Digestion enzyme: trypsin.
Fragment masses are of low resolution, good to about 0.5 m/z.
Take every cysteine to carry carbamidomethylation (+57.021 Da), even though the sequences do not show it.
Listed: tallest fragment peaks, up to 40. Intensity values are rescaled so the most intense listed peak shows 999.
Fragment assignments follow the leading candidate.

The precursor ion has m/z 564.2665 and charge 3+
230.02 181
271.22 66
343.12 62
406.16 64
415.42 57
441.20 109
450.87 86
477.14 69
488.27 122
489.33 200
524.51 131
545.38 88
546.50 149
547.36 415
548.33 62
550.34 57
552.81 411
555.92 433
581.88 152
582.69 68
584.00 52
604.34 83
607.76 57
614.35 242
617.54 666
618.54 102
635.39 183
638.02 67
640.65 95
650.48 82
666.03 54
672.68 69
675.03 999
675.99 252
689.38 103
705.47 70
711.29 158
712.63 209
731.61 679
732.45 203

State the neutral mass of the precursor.
1689.778 Da, obtained as 3 × (m/z − 1.00728).

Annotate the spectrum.
546.50 [y4] | 415.42 [y6(2+) +PW] | 450.87 [y7(2+) +A] | 524.51 [y8(2+) +F] | 581.88 [y9(2+) +D] | 617.54 [y10(2+) +A] | 675.03 [y11(2+) +D] | 731.61 [y12(2+) +L] | 488.27 [y12(3+)] | 230.02 [b2 +DN] | 343.12 [b3 +L] | 666.03 [y11-H2O(2+)] | 441.20 [b4-NH3]

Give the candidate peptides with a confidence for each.
- DNLDADFAPWTNRR [confident, 99%]